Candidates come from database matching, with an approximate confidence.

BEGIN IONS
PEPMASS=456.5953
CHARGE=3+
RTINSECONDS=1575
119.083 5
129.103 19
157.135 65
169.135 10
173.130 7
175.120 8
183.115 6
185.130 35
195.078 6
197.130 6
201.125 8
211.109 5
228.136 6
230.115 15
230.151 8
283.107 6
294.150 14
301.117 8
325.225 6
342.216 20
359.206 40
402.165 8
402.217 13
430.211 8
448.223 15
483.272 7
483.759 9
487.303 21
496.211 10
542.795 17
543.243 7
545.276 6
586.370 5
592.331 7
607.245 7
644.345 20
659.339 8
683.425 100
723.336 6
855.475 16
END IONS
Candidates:
1) ALVTQGDPVKPSR, 99%
Monoisotopic mass: 1366.7569 Da
Error: +5.3 ppm
Cleavages seen: 8 of 12
Protein match: Activin receptor type-1-like (ACVRL1, P37023)
Species: Homo sapiens
Observed mass: 1366.764 Da
Fragment assignments: 157.135 = a_2 | 169.135 = int PV-28 | 173.130 = int VT-28 | 175.120 = y_1 | 183.115 = int VT-18 | 185.130 = b_2 | 197.130 = int PV | 201.125 = int VT | 230.115 = int TQ | 301.117 = int QGD | 325.225 = int PVK | 342.216 = y_6^2+ | 359.206 = y_3 | 402.165 = int TQGD | 483.759 = y_9-17^2+ | 487.303 = y_4 | 542.795 = y_10^2+ | 586.370 = y_5 | 592.331 = y_11^2+ | 683.425 = y_6 | 855.475 = y_8

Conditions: This sample is of Homo sapiens origin. Fragmentation = HCD.